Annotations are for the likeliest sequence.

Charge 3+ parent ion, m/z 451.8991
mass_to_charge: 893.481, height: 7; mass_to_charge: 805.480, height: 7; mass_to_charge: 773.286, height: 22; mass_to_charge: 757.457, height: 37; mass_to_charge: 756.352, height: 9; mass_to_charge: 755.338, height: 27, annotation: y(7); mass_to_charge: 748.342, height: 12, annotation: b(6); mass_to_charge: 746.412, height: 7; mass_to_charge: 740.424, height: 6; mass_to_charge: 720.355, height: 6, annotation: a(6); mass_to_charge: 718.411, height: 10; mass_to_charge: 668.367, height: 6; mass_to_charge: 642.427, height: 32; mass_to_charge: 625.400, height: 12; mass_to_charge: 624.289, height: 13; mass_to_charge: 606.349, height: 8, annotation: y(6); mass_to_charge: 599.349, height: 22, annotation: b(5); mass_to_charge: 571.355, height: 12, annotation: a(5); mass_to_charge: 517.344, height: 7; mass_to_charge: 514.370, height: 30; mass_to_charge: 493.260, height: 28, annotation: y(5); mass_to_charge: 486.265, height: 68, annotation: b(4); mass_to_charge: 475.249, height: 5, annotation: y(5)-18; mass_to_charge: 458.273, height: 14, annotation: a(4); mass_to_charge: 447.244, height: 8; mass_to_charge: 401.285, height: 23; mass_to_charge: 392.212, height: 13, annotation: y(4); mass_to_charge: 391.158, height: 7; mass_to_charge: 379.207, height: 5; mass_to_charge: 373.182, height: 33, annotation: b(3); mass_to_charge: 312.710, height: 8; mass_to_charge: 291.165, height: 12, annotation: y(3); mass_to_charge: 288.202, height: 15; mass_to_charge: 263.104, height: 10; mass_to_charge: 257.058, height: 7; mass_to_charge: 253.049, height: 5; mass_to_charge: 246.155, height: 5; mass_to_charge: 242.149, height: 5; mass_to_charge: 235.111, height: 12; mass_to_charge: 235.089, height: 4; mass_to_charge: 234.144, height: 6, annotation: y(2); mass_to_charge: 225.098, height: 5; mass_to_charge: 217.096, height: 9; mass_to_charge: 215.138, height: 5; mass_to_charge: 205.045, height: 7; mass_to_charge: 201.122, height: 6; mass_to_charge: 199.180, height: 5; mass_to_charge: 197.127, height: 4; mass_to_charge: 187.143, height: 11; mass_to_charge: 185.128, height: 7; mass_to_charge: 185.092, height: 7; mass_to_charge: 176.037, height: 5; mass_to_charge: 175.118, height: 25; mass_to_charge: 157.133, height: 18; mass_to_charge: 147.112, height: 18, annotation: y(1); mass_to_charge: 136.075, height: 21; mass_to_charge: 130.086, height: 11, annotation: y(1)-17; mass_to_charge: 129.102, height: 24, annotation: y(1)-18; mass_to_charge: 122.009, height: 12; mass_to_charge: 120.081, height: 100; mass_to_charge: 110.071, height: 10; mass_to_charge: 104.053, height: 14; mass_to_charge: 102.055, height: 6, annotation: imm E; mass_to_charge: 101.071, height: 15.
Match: RSELIC[Methylthio]LTTGSK
Conf.: 0.99
Formula: C55H100N16O19S2
Matched intensity: 35%
Bond coverage: 9 of 11
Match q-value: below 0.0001
Source protein: DNA repair protein RAD51 (RAD51, P25454)
Protein positions: 154-165
Observed mass: 1352.675 Da
Order not shown by the fragments: R1-E3
Another precursor seems to contribute: FDQLIIR/2 at m/z 452.77, with 175.118 y(1), 288.202 y(2), 391.158 b(3), 401.285 y(3), 514.370 y(4), 642.427 y(5), 757.457 y(6)

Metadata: The sample material stems from Saccharomyces cerevisiae. The proteins underwent trypsin digestion. The mass spectrometer was Q Exactive.